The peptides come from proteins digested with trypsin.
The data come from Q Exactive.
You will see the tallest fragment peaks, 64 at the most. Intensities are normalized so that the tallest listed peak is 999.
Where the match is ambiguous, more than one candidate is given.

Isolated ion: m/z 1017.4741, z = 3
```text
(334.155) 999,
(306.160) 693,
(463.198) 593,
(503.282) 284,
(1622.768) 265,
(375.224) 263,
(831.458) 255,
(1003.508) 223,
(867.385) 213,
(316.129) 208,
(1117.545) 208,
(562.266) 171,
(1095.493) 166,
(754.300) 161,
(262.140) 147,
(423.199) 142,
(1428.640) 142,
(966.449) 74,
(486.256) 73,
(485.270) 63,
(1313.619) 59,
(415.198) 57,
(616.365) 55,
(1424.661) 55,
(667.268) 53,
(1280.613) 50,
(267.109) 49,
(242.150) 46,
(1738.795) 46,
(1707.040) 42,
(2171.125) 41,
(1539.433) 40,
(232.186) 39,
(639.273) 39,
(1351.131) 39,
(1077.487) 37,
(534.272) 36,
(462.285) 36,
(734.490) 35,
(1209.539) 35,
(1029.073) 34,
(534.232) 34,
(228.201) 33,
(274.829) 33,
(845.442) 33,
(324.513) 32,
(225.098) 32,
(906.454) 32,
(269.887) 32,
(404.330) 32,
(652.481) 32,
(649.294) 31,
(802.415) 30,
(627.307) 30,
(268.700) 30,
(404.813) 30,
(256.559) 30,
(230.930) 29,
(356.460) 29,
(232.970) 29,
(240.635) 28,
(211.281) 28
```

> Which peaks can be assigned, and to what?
[(242.150, "QI internal"), (262.140, "y2+"), (267.109, "EH internal"), (306.160, "a2+"), (316.129, "WE internal"), (334.155, "b2+"), (375.224, "y3+"), (415.198, "WEV internal"), (423.199, "HGID internal"), (463.198, "b3+"), (485.270, "y4-H2O+"), (486.256, "y4-NH3+"), (503.282, "y4+"), (534.272, "a4+"), (562.266, "b4+"), (616.365, "y5+"), (831.458, "y7+"), (1003.508, "y9+"), (1117.545, "y10+"), (1280.613, "y11+"), (1313.619, "b11+"), (1424.661, "y13+"), (1428.640, "b12+"), (1622.768, "y15+")]

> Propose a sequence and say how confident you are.
FWEVISDEHGIDPTGSYNGDSQIQLDK, probability 0.99

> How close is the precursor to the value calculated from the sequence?
The error is +2.1 ppm relative to the theoretical m/z of 1017.4720.